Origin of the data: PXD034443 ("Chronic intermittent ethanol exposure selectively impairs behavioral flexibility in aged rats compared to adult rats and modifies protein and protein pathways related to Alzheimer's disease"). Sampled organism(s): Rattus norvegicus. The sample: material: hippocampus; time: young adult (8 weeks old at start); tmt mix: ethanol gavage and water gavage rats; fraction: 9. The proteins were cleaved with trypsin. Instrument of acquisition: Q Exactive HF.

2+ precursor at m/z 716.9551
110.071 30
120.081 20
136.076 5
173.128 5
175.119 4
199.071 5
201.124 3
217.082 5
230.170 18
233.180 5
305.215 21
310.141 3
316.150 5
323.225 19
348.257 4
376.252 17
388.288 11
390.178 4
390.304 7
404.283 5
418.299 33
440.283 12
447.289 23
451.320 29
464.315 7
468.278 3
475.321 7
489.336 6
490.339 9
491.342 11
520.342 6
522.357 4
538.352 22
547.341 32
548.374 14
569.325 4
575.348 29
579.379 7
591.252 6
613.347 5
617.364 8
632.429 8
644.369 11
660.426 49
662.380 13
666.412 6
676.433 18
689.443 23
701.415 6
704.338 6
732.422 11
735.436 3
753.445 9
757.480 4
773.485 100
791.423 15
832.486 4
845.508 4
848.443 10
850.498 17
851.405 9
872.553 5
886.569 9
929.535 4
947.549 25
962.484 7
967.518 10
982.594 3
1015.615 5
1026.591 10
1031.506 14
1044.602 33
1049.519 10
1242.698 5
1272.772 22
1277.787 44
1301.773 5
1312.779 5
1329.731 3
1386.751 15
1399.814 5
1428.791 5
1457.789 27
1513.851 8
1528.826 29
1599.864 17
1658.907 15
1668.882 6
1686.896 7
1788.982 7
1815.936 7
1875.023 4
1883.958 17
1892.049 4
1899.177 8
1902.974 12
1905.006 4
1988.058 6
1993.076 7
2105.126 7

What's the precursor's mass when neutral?
The expression (m/z − 1.00728) × 2 evaluates to 1431.896 Da.

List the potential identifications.
(tmtpro)-LELPPGAK(tmtpro)
Match probability: 99%

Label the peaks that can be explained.
  451.320 y1
  522.357 y2
  579.379 y3
  676.433 y4
  773.485 y5
  886.569 y6
  1015.615 y7
  418.299 b1
  547.341 b2
  660.426 b3
  757.480 b4
  982.594 b7
  390.304 a1
  632.429 a3
  305.215 whole tag

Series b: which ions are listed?
b1, b2, b3, b4 and b7.

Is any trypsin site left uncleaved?
No, none.